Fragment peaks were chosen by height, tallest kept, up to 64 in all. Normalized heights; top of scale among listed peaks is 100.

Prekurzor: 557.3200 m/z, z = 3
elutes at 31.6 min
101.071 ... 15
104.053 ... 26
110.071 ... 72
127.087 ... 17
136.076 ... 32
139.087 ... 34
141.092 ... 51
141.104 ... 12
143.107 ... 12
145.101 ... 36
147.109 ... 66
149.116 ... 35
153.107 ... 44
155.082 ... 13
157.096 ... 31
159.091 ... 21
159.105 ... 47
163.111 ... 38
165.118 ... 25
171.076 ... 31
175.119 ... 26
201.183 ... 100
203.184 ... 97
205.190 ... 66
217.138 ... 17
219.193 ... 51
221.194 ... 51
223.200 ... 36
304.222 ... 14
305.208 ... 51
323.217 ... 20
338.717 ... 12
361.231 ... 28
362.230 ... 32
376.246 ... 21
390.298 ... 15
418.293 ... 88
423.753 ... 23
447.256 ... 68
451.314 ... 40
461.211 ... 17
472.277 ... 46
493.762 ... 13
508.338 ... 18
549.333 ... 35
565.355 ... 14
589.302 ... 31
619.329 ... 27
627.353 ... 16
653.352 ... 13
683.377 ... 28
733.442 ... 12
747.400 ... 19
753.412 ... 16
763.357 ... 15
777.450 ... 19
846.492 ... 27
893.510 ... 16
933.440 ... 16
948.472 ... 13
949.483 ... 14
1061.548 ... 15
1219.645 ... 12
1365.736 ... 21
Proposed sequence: [+304.2054]-LMLDGDRNK[+304.2054], confident
Modifications: an iTRAQ 8-plex tag on the N-terminus and an iTRAQ 8-plex tag on K9 | Molecular formula: C57[13C]14H124N20[15N]2O21S | Calculated monoisotopic mass: 1668.9442 Da | Precursor mass error: -3.6 ppm | Backbone bonds with an ion: 6 of 8 | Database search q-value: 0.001
Peak annotations:
b1 418.293
y5++ 447.256
cleaved tag 305.208
y1 451.314
b2 549.333
y3++ 361.231
M immonium 104.053
b4 777.450
y5 893.510
a1 390.298
b6 949.483
y2 565.355
b8 1219.645

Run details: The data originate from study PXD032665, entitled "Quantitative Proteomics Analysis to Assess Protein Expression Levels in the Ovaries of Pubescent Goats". Organism(s): Capra hircus. Sample conditions: strain: Anhui white goat; material: ovary; itraq mix: prepubertal and pubertal ovaries. Proteins were subjected to digestion with trypsin. The mass spectrometer was Q Exactive HF.